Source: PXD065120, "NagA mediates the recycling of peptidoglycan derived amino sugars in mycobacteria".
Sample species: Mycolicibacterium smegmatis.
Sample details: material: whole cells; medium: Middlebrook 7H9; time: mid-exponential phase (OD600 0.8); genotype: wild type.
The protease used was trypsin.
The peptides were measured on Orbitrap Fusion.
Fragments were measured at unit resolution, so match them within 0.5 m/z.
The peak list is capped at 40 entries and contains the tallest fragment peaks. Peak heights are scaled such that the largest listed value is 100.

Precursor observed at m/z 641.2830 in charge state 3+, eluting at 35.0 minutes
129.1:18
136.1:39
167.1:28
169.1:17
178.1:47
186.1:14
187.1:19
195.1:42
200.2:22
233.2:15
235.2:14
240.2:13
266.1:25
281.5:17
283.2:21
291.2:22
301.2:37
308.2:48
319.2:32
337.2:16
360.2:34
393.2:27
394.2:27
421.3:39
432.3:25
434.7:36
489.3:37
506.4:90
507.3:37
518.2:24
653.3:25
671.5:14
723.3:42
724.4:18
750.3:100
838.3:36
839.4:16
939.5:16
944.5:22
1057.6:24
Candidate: GAHQLMEESTDAYEQGR
Confidence: firm
Mods: none; Calculated monoisotopic mass: 1920.8272 Da; Mass error: -0.0 ppm; Explained intensity: 32%; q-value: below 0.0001; Species: Mycolicibacterium smegmatis; Neutral mass: 1920.827 Da; Residues whose order the peaks leave open: G1-A2, Q4-S9, A12-Y13, Q15-R17
Interpreted peaks:
- b2, 129.1
- imm. Y, 136.1
- b3, 266.1
- y3, 360.2
- y4, 489.3
- y6, 723.3
- y6 13C, 724.4
- b7-NH3, 750.3
- y7, 838.3
- y7 13C, 839.4
- y8, 939.5